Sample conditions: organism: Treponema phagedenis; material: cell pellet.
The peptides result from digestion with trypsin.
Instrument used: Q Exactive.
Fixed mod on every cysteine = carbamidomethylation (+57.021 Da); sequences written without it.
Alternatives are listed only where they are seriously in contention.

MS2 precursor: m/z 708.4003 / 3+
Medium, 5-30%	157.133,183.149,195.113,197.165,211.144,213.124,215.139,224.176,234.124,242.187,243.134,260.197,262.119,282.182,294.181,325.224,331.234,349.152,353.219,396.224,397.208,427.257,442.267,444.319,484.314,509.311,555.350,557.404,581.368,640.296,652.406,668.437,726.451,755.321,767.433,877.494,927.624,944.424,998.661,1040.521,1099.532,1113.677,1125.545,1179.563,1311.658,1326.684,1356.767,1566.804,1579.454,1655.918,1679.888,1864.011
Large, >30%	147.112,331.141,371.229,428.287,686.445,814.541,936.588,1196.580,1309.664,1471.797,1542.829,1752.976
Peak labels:
ion	m/z
y1 +K	147.112
y2 +I	260.197
y3 +A	331.234
y4 +I	444.319
y5 +L	557.404
y6 +E	686.445
y7 +K	814.541
y8 +L	927.624
y9 +A	998.661
y10 +D	1113.677
y12 +NE	1356.767
y13 +D	1471.797
y14 +A	1542.829
y15 +L	1655.918
y16 +P	1752.976
b2 +KL	242.187
b3 +E	371.229
b5 +PL	581.368
b6 +A	652.406
b7 +D	767.433
b10 +NED	1125.545
b11 +A	1196.580
b12 +L	1309.664
b14 +KE	1566.804
b15 +L	1679.888
b17 +IA	1864.011
y6-H2O	668.437
b2-H2O	224.176
b3-H2O	353.219
b5-H2O++	282.182
b11-NH3	1179.563
internal PL-CO	183.149
internal PL	211.144
internal LE-CO	215.139
internal LE	243.134
internal PLAD	397.208
internal ELIA	427.257
internal ALKE	442.267
internal LKEL	484.314
internal PLADNE	640.296
Match: KLEPLADNEDALKELIAIK
How sure: fairly high, 90%
Molecular formula: C95H163N23O31
Calculated mass: 2122.1885 Da
Mass error: -4.5 ppm
Explained intensity: 71%
Backbone bonds with an ion: 16 of 18
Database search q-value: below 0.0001